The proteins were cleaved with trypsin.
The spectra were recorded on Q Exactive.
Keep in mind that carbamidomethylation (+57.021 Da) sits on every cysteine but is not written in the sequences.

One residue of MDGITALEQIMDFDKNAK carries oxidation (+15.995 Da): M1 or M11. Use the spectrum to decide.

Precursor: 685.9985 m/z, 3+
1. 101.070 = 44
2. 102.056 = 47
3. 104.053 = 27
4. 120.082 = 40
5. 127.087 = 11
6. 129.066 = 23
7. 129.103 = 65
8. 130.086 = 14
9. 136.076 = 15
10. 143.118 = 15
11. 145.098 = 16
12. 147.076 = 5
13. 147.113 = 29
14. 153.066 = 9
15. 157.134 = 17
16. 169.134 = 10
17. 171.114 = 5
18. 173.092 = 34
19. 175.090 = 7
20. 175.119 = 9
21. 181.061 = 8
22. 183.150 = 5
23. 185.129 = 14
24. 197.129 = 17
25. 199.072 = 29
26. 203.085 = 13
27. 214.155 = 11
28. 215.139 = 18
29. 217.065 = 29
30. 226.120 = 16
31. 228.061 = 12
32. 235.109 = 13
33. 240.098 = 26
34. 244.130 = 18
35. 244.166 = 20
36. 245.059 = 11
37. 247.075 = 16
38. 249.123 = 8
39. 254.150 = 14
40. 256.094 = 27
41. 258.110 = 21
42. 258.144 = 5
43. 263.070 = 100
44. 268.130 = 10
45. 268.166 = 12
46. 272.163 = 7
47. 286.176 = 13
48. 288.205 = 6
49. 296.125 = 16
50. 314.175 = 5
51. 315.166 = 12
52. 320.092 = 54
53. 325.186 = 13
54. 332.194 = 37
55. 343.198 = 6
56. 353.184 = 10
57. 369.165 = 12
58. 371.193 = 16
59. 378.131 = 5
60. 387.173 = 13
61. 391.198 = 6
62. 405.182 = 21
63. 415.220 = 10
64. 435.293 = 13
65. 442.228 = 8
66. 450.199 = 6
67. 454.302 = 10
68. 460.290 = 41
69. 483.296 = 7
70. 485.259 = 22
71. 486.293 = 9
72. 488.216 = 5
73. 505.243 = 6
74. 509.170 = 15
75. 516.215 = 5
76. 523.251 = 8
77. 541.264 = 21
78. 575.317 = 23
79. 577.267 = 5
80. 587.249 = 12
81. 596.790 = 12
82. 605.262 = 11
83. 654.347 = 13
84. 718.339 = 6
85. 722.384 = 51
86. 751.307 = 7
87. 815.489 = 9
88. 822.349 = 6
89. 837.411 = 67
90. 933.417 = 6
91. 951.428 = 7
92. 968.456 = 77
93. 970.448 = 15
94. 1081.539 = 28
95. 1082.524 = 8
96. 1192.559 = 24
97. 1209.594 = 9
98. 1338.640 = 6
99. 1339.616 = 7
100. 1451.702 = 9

The modification lies on M1, hence M[Oxidation]DGITALEQIMDFDKNAK. b(2) at 263.070, b(3) at 320.092 and y(8) at 968.456: consistent with M1, not with M11.

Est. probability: 99%
Peak assignments: 101.070 = imm(Q), 102.056 = imm(E), 104.053 = imm(M), 120.082 = imm(F), 129.103 = y(1)-18, 130.086 = y(1)-17, 143.118 = int GI-28, 145.098 = int TA-28, 147.113 = y(1), 157.134 = int AL-28, 171.114 = int GI, 173.092 = int TA, 185.129 = int AL, 197.129 = int IT-18, 199.072 = b(2)-64, 215.139 = int IT, 240.098 = int EQ-18, 244.130 = int DK, 245.059 = b(2)-18, 247.075 = int MD, 254.150 = int GIT-18, 256.094 = b(3)-64, 258.110 = int EQ, 263.070 = b(2), 268.166 = int ITA-18, 272.163 = int GIT, 286.176 = int ITA, 314.175 = int ALE, 315.166 = y(3)-17, 320.092 = b(3), 332.194 = y(3), 343.198 = int GITA, 353.184 = y(6)-17^2+, 371.193 = int LEQ, 378.131 = int DFD, 391.198 = int FDK, 415.220 = int TALE, 442.228 = int ALEQ, 460.290 = y(4), 488.216 = int QIMD, 505.243 = int FDKN, 509.170 = int MDFD, 516.215 = b(5)-18, 541.264 = b(6)-64, 575.317 = y(5), 577.267 = a(6), 587.249 = b(6)-18, 596.790 = y(10)-17^2+, 605.262 = b(6), 654.347 = b(7)-64, 718.339 = b(7), 722.384 = y(6), 837.411 = y(7), 951.428 = y(8)-17, 968.456 = y(8), 1081.539 = y(9), 1192.559 = y(10)-17, 1209.594 = y(10), 1338.640 = y(11)